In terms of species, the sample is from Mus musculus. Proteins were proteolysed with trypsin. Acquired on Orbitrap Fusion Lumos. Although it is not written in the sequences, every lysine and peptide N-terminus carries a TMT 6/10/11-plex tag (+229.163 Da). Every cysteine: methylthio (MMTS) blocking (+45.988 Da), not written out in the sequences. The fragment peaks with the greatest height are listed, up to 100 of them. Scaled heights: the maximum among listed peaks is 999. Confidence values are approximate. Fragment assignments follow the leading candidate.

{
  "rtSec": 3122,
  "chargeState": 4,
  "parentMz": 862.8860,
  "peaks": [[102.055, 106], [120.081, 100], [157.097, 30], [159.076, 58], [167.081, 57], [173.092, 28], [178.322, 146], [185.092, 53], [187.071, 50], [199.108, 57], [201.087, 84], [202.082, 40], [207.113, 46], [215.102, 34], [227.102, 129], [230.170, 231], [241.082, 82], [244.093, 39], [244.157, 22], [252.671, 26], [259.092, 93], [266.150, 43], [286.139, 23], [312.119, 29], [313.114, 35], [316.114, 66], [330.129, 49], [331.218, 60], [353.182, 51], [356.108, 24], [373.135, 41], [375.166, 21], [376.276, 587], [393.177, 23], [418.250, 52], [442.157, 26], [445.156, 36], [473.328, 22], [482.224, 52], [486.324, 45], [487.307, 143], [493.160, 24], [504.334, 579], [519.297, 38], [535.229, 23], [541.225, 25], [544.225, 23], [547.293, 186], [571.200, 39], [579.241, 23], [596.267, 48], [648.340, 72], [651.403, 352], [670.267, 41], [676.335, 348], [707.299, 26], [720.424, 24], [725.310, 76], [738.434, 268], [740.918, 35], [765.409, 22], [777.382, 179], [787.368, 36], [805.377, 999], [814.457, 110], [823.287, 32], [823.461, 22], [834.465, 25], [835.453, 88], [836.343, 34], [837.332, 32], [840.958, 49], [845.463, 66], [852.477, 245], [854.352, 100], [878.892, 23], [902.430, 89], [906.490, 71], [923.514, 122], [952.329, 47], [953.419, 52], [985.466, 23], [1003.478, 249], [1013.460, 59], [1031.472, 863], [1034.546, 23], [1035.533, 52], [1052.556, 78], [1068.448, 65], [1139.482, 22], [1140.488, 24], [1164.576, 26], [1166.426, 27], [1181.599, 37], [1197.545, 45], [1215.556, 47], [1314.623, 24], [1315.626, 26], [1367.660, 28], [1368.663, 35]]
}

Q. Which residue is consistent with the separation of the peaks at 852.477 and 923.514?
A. Gap: 71.037 | Match: alanine (A) | Residue mass: 71.037

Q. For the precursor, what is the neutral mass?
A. 3447.515 Da. Working: subtract the proton mass 1.00728 from the m/z, then multiply by 4.

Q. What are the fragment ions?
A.
immonium E	102.06
immonium F	120.08
int(PS-CO)	157.10
int(DA-CO)	159.08
int(PS-H2O)	167.08
int(AE-CO)	173.09
int(PS)	185.09
int(DA)	187.07
int(EP-CO)	199.11
int(AE)	201.09
int(NS)	202.08
int(VD)	215.10
int(EP)	227.10
cleaved tag	230.17
int(EE-H2O)	241.08
int(EN)	244.09
y2-NH3²⁺	244.16
y2²⁺	252.67
int(EE)	259.09
int(VDA)	286.14
int(AEE-H2O)	312.12
int(DAE)	316.11
int(AEE)	330.13
b1	331.22
int(ENE)	373.14
y1	376.28
b2	418.25
int(DAEE)	445.16
y2-H2O	486.32
y2-NH3	487.31
y2	504.33
a3	519.30
b3	547.29
a4	648.34
y3	651.40
b4	676.34
y4-H2O	720.42
y4	738.43
a5	777.38
b5-H2O	787.37
b5	805.38
y5-H2O	834.47
y5-NH3	835.45
y5	852.48
b6	902.43
y6-NH3	906.49
y6	923.51
a7	1003.48
b7-H2O	1013.46
b7	1031.47
y7-H2O	1034.55
y7-NH3	1035.53
y7	1052.56
y8-NH3	1164.58
y8	1181.60
b9-H2O	1197.55
b9	1215.56
b10	1314.62
b10 iso1	1315.63
y10	1367.66
y10 iso1	1368.66

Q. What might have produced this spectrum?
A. TSEEEPEPSVS(+79.97)ENEEVDAEEANSFQK
Confidence: very high

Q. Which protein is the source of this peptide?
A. Beta-taxilin (Txlnb, Q8VBT1), residues 476 to 501.